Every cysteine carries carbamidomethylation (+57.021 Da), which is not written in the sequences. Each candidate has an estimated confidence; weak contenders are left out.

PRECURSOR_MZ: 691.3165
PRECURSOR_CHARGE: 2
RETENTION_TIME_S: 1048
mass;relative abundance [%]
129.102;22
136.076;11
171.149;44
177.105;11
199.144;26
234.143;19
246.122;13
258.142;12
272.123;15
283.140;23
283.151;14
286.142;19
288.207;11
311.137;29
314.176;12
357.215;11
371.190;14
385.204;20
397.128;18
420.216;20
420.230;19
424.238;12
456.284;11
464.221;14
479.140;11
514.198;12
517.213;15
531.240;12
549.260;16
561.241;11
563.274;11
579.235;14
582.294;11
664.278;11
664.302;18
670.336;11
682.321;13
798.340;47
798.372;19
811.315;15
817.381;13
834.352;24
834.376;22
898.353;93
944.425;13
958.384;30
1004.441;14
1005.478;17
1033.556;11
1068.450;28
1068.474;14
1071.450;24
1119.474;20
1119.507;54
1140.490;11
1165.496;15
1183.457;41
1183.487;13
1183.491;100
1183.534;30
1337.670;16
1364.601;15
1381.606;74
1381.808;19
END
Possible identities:
1. VVDGLSM(ox)DEWSK (prob. 99%)
PTMs: oxidation on M7
Molecular formula: C59H92N14O22S
Error: -3.4 ppm
Explained intensity: 36%
Cleavages seen: 9 of 11
Observed mass: 1380.618 Da
Peaks accounted for:
m/z 234.143: y2
m/z 420.230: y3
m/z 549.260: y4
m/z 664.302: y5
m/z 811.315: y6
m/z 898.353: y7
m/z 1068.474: y9
m/z 1183.491: y10
m/z 199.144: b2
m/z 314.176: b3
m/z 371.190: b4
m/z 129.102: y1-H2O
m/z 1165.496: y10-H2O
m/z 171.149: a2
m/z 682.321: precursor-H2O²⁺
m/z 258.142: internal GLS
m/z 272.123: internal VDG
m/z 385.204: internal VDGL
m/z 479.140: internal SM(ox)DE

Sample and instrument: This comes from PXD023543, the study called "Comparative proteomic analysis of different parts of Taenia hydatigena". Source organism: Taenia hydatigena. The enzyme used for digestion was trypsin. The peptides were measured on TripleTOF 5600.